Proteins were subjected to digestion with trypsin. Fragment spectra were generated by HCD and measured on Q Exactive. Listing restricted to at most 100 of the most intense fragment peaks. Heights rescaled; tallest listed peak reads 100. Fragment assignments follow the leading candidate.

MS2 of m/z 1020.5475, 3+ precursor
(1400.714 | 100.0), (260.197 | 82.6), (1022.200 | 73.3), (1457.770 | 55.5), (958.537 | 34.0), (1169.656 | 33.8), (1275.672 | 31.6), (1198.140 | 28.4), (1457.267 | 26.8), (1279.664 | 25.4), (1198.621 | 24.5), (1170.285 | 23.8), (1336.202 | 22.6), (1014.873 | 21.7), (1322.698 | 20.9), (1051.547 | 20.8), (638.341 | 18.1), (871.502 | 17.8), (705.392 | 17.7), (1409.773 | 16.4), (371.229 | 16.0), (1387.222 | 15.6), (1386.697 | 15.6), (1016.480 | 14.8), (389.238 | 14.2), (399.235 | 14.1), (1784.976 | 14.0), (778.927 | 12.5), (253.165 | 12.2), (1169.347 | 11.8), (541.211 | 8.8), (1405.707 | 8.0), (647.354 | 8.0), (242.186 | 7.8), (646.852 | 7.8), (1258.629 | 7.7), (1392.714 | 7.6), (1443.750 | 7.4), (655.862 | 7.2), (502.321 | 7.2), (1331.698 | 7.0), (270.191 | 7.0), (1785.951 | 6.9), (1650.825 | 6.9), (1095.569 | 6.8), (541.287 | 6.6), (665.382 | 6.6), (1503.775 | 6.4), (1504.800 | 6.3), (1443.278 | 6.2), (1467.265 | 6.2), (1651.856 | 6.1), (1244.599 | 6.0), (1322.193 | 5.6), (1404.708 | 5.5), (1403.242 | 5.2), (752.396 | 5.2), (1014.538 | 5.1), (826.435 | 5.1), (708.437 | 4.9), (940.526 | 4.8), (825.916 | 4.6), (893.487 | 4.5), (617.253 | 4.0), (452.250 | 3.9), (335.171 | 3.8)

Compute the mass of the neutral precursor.
3058.621 Da, calculated as (m/z − 1.00728) × 3.

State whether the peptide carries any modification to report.
No modification to report.

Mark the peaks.
260.197,y2
389.238,y3
502.321,y4
665.382,y5
1275.672,y10
638.341,y10++
1404.708,y11
1503.775,y12
752.396,y12++
1650.825,y13
825.916,y13++
1051.547,y18++
270.191,b2
399.235,b3
708.437,b6
871.502,b7
958.537,b8
655.862,b12++
1409.773,b13
705.392,b13++
778.927,b14++
1784.976,b16
1198.140,b21++
1279.664,b22++
1336.202,b23++
1400.714,b24++
1457.267,b25++
242.186,y2-H2O
371.229,y3-H2O
1258.629,y10-NH3
1386.697,y11-H2O
1322.193,y23-H2O++
1322.698,y23-NH3++
1387.222,y24-NH3++
253.165,b2-NH3
940.526,b8-H2O
646.852,b12-H2O++
647.354,b12-NH3++
1014.538,p-H2O+++
1014.873,p-NH3+++
452.250,internal-PPSAV
1405.707,y11 isotope
1457.770,b25++ isotope

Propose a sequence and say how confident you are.
1) LREPVLYSPPSAVFVEPNRNEYLELK (confident, 99%)

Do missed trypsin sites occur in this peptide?
2, located after R2 and R19.